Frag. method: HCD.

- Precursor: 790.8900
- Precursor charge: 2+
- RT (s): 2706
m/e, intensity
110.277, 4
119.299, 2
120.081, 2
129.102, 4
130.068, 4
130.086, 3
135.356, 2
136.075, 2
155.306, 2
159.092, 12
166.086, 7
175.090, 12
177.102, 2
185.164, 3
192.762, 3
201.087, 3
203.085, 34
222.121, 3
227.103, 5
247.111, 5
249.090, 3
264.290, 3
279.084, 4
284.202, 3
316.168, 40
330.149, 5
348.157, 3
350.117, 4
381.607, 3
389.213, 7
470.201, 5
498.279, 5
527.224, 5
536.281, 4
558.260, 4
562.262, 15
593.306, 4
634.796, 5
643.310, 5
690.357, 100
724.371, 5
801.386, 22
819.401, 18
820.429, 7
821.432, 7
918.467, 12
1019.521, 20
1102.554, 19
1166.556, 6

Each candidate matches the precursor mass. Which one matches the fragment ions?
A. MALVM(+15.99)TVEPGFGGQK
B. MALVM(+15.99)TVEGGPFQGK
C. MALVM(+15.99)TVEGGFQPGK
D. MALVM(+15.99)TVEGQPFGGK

It's A: MALVM(+15.99)TVEPGFGGQK. Ion matches (b and y): 10 for A, 8 for B, 8 for C and 8 for D.

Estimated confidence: 90%
Identified fragments: 389.213 y4; 536.281 y5; 593.306 y6; 690.357 y7; 819.401 y8; 918.467 y9; 1019.521 y10; 1166.556 y11; 203.085 b2; 316.168 b3; 129.102 y1-H2O; 130.086 y1-NH3; 801.386 y8-H2O; 1102.554 y11-CH4SO; 175.090 a2; 227.103 internal-EP; 247.111 internal-VM(+15.99); 249.090 internal-M(+15.99)T; 330.149 internal-VM(+15.99)T-H2O; 348.157 internal-VM(+15.99)T; 120.081 immonium F